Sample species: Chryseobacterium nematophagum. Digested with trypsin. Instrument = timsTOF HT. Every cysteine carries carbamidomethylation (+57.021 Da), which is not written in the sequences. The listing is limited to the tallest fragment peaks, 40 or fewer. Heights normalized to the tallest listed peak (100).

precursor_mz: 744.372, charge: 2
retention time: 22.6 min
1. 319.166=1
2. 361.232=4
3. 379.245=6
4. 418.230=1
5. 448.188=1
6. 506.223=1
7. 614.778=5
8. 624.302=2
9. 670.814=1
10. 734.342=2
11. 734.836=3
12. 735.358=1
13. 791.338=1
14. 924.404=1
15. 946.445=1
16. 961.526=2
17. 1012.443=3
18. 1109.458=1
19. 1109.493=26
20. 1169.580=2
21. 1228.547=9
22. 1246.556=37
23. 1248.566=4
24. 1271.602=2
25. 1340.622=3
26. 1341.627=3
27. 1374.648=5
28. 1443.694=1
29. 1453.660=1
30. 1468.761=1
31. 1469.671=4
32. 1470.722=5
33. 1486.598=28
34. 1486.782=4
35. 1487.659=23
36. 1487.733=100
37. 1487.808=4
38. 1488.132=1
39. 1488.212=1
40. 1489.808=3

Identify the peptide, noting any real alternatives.
IKHPSEFCAVGDK (confidence 0.99)

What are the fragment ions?
361.232: b3-18 | 379.245: b3 | 418.230: y4 | 614.778: y11-18^2 | 735.358: parent-18^2 | 1012.443: y9 | 1109.493: y10 | 1169.580: b10 | 1228.547: y11-18 | 1246.556: y11 | 1341.627: b12 | 1374.648: y12 | 1487.733: parent